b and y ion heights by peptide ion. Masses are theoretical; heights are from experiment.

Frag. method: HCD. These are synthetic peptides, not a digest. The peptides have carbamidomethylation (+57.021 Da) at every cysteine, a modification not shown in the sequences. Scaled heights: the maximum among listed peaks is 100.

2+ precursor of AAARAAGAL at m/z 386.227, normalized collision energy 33
569.315 | 100 "b7"
640.353 | 75 "b8"
132.102 | 73 "y1"
629.373 | 52 "y7"
700.410 | 23 "y8"
370.220 | 16 "b4"
203.139 | 14 "y2"
143.081 | 13 "b2"
512.294 | 11 "b6"
441.257 | 9 "b5"
558.336 | 4 "y6"
214.119 | 2 "b3"
285.161 | 2 "b7²⁺"
260.160 | 1 "y3"

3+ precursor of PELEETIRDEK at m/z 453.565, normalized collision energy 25
542.269 | 100 "b9²⁺"
566.796 | 58 "y9²⁺"
631.317 | 45 "y10²⁺"
276.155 | 42 "y2"
227.103 | 26 "b2"
606.791 | 11 "b10²⁺"
147.113 | 10 "y1"
510.254 | 8 "y8²⁺"
381.211 | 6 "y6²⁺"
340.187 | 5 "b3"
598.272 | 4 "b5"
445.733 | 4 "y7²⁺"
469.229 | 4 "b4"
547.283 | 3 "y4"
890.458 | 3 "y7"
1019.500 | 2 "y8"
484.756 | 2 "b8²⁺"
761.415 | 2 "y6"

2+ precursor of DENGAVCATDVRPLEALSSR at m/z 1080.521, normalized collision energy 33
564.330 | 100 "y10²⁺"
1023.008 | 33 "y19²⁺"
872.484 | 25 "y8"
1127.653 | 24 "y10"
533.304 | 17 "y5"
958.486 | 12 "y18²⁺"
487.178 | 11 "b5"
175.119 | 10 "y1"
586.247 | 8 "b6"
1033.389 | 7 "b10"
416.141 | 5 "b4"
1288.559 | 4 "b12"
349.183 | 2 "y3"
787.901 | 2 "y14²⁺"
245.077 | 2 "b2"
359.120 | 2 "b3"
662.347 | 2 "y6"
262.151 | 2 "y2"
1627.738 | 2 "b15"
901.465 | 2 "y17²⁺"
707.886 | 2 "y13²⁺"
621.844 | 2 "y11²⁺"
837.436 | 1 "y15²⁺"

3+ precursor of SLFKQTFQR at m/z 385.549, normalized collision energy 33
679.352 | 100 "y5"
551.294 | 47 "y4"
175.119 | 37 "y1"
303.178 | 23 "y2"
450.246 | 23 "y3"
404.227 | 20 "y6²⁺"
807.447 | 11 "y6"
201.123 | 10 "b2"
477.761 | 5 "y7²⁺"
604.345 | 3 "b5"

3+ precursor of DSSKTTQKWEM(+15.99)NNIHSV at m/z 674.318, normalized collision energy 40
342.177 | 100 "y3"
205.118 | 43 "y2"
203.066 | 31 "b2"
519.241 | 29 "b5"
748.347 | 23 "b7"
118.086 | 15 "y1"
418.193 | 14 "b4"
637.303 | 13 "y10²⁺"
669.803 | 11 "b11²⁺"
751.856 | 11 "y12²⁺"
620.289 | 10 "b6"
876.442 | 10 "b8"
830.383 | 8 "y7"
1191.564 | 8 "b10"
569.304 | 8 "y5"
683.347 | 7 "y6"

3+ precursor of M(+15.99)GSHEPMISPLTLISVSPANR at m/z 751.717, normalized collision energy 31
730.384 | 100 "y7"
843.468 | 53 "y8"
544.284 | 46 "y5"
457.252 | 45 "y4"
986.407 | 45 "b9"
643.352 | 41 "y6"
899.375 | 28 "b8"
558.198 | 22 "b5"
542.234 | 18 "b10²⁺"
175.119 | 17 "y1"
956.552 | 15 "y9"
1057.600 | 12 "y10"
649.299 | 12 "b12²⁺"
493.707 | 9 "b9²⁺"
598.776 | 7 "b11²⁺"
1196.544 | 5 "b11"

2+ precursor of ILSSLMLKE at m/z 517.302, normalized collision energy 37
148.060 | 100 "y1"
807.428 | 33 "y7"
227.175 | 25 "b2"
276.155 | 24 "y2"
645.364 | 19 "b6"
758.448 | 11 "b7"

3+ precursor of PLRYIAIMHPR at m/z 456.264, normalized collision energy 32
540.271 | 100 "y4"
714.430 | 98 "b6"
272.172 | 83 "y2"
409.231 | 65 "y3"
175.119 | 63 "y1"
635.366 | 45 "y10²⁺"
653.355 | 37 "y5"
827.514 | 31 "b7"
724.392 | 26 "y6"
643.393 | 23 "b5"
958.554 | 20 "b8"
357.719 | 20 "b6²⁺"
530.309 | 20 "b4"
205.119 | 18 "y3²⁺"
270.639 | 14 "y4²⁺"
367.245 | 14 "b3"
322.200 | 11 "b5²⁺"
265.658 | 10 "b4²⁺"
578.824 | 9 "y9²⁺"
837.476 | 6 "y7"
211.144 | 4 "b2"
327.181 | 3 "y5²⁺"